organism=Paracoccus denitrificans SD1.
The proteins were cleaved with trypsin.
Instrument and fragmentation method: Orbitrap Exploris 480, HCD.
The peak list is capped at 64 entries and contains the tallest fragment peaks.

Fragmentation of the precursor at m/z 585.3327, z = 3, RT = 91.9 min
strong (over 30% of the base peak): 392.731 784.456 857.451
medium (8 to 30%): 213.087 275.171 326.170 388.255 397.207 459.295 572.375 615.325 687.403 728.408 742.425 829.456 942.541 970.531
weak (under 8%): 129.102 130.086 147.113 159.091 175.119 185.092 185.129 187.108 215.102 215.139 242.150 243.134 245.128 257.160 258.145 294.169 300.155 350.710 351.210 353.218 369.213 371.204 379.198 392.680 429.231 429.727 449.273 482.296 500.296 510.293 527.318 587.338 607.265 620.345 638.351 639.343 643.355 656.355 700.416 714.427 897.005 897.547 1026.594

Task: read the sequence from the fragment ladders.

A precursor at m/z 585.3327 with charge 3+ means a neutral mass of 1752.976 Da.

y ladder from the C-terminus, baseline water + proton = 19.018:
y1 147.113: +128.095 = K
y2 275.171: +128.058 = Q
y3 388.255: +113.084 = L/I
y4 459.295: +71.040 = A
y5 572.375: +113.080 = L/I
y6 687.403: +115.028 = D
y7 784.456: +97.053 = P
y8 897.547: +113.091 = L/I
What remains between the final y ion and the whole peptide (MH+)? 856.44 = a gap of unknown composition

The b ions, taken from the N-terminus, build up from a proton (1.007):
b2 215.102: +214.095 = perhaps D + V (order unknown)
b3 371.204: +156.102 = R
b5 615.325: +244.121 = perhaps F + P, or L/I + M (order unknown)
b6 728.408: +113.083 = L/I
b7 857.451: +129.043 = E
b8 970.531: +113.080 = L/I

What the steps support is <214.095>R<244.121>LELPDLALQK; they leave the rest open. L stands for leucine or isoleucine, which have the same mass.

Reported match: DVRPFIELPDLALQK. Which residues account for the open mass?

DV accounts for the 214.095 gap (calc. 214.095).
PF accounts for the 244.121 gap (calc. 244.121).
Whole peptide: calculated 1752.977 Da, measured 1752.976.

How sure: 99%
Interpreted peaks:
129.102  y(1)-H2O
130.086  y(1)-NH3
147.113  y(1)
185.092  int PD-CO
185.129  int LA
187.108  a(2)
213.087  int PD
215.102  b(2)
215.139  int IE-CO
242.150  int LQ
243.134  int IE
245.128  int PF
257.160  y(2)-H2O
258.145  y(2)-NH3
275.171  y(2)
300.155  int DLA
326.170  int LPD
371.204  b(3)
388.255  y(3)
392.731  y(7)^2
397.207  int PDLA
429.231  b(7)^2
449.273  y(8)^2
459.295  y(4)
500.296  int VRPF
510.293  int PDLAL
572.375  y(5)
615.325  b(5)
638.351  int PDLALQ
639.343  b(11)-H2O^2
687.403  y(6)
700.416  a(6)
728.408  b(6)
784.456  y(7)
829.456  a(7)
857.451  b(7)
897.547  y(8)
942.541  a(8)
970.531  b(8)